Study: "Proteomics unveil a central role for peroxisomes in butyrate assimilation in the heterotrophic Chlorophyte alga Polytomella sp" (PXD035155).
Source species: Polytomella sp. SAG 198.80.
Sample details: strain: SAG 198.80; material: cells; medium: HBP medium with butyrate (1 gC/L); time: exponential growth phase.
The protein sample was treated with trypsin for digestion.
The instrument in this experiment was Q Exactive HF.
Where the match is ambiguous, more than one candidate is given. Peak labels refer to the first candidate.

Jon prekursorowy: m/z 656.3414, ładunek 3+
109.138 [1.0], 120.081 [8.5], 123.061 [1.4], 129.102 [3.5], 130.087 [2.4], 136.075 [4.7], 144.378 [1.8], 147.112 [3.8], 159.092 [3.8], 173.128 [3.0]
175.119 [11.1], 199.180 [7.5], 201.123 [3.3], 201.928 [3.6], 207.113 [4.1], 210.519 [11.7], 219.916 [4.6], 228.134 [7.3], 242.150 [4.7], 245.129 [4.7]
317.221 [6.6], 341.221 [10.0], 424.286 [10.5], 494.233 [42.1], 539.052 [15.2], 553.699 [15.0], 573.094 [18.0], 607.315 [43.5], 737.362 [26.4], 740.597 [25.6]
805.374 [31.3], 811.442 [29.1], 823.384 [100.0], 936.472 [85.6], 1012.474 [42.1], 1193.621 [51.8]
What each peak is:
ion	m/z
y1	175.12
y4	494.23
y5	607.32
y7	823.38
y8	936.47
b7	805.37
a2	207.11
internal-LS-CO	173.13
internal-LS	201.12
internal-LQ	242.15
immonium F	120.08
Rank 1: FSAEELQLLLSEIGFDR
Probability: 0.90
Theoretical neutral mass: 1966.0048 Da
Error: -1.2 ppm
Matched intensity: 52%
Bond coverage: 6 of 16
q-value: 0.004
Protein match: SAM domain-containing protein (PPAR00522_LOCUS8992, A0A7S0UYY4)
Neutral mass: 1966.002 Da